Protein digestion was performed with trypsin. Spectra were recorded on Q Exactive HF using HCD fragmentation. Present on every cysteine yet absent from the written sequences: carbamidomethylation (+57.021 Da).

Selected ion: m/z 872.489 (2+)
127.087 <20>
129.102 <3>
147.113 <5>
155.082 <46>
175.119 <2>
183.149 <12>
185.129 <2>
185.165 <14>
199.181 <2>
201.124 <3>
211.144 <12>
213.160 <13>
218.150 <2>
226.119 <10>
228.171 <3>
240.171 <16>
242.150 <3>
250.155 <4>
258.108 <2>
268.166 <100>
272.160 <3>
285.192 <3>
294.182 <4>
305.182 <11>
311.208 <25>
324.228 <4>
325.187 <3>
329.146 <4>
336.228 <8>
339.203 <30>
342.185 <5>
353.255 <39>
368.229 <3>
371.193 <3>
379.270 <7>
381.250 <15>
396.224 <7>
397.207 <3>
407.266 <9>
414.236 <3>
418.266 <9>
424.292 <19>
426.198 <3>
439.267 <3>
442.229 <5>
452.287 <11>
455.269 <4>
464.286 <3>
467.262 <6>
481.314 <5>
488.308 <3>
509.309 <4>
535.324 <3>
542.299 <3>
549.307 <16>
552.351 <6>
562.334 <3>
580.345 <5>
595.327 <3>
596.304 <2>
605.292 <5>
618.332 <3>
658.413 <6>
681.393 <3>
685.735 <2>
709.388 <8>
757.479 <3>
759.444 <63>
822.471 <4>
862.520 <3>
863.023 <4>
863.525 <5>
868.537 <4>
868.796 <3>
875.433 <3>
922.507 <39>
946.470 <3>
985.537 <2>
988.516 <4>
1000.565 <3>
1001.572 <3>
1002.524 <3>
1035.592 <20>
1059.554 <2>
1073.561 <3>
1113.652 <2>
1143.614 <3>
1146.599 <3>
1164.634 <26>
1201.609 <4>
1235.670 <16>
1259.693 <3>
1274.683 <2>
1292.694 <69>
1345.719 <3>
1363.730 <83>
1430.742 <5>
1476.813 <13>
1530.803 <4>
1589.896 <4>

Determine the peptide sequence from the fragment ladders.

Taking the precursor at m/z 872.489 with its charge of 2+, we get a neutral mass of 1742.963 Da.

y fragments, read from the C-terminus, starting with one water and one proton (19.018):
y1 147.113: +128.095 = K
y2 218.150: +71.037 = A
y3 305.182: +87.032 = S
y4 418.266: +113.084 = L/I
y5 549.307: +131.041 = M
y7 759.444: +210.137 = a gap consistent with L/I + P
y8 922.507: +163.063 = Y
y9 1035.592: +113.085 = L/I
y10 1164.634: +129.042 = E
y11 1235.670: +71.036 = A
y12 1292.694: +57.024 = G
y13 1363.730: +71.036 = A
y14 1476.813: +113.083 = L/I
y15 1589.896: +113.083 = L/I
MH+ - last y ion: 154.07 = a gap consistent with G + P

Here is the b series, read from the N-terminus and starting from a proton (1.007):
b2 155.082: +154.075 = a gap consistent with G + P
b3 268.166: +113.084 = L/I
b4 381.250: +113.084 = L/I
b5 452.287: +71.037 = A
b6 509.309: +57.022 = G
b7 580.345: +71.036 = A
b8 709.388: +129.043 = E
b9 822.471: +113.083 = L/I
b10 985.537: +163.066 = Y

Sequence with mass gaps: [gap 154.075]LLAGAELY[gap 210.137]MLSAK. L stands for leucine or isoleucine, which have the same mass.

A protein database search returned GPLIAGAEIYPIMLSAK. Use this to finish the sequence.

GP accounts for the 154.075 gap (calc. 154.074).
PI accounts for the 210.137 gap (calc. 210.137).
The whole peptide comes to 1742.964 Da, against 1742.963 measured.

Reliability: very high
Ions assigned: 127.087 a2 | 129.102 y1-H2O | 147.113 y1 | 155.082 b2 | 183.149 int. PL-CO | 185.129 int. IA | 201.124 y2-NH3 | 211.144 int. PL | 218.150 y2 | 240.171 a3 | 242.150 int. IAG | 250.155 b3-H2O | 258.108 int. GAE | 268.166 b3 | 272.160 int. LSA | 305.182 y3 | 324.228 int. PLI | 329.146 int. AGAE | 342.185 int. PIM | 353.255 a4 | 371.193 int. GAEI | 381.250 b4 | 418.266 y4 | 424.292 a5 | 452.287 b5 | 455.269 int. PIML | 481.314 a6 | 509.309 b6 | 542.299 int. PIMLS | 549.307 y5 | 552.351 a7 | 562.334 b7-H2O | 580.345 b7 | 681.393 a8 | 709.388 b8 | 759.444 y7 | 822.471 b9 | 922.507 y8 | 985.537 b10 | 1035.592 y9 | 1164.634 y10 | 1235.670 y11 | 1274.683 y12-H2O | 1292.694 y12 | 1345.719 y13-H2O | 1363.730 y13 | 1476.813 y14 | 1589.896 y15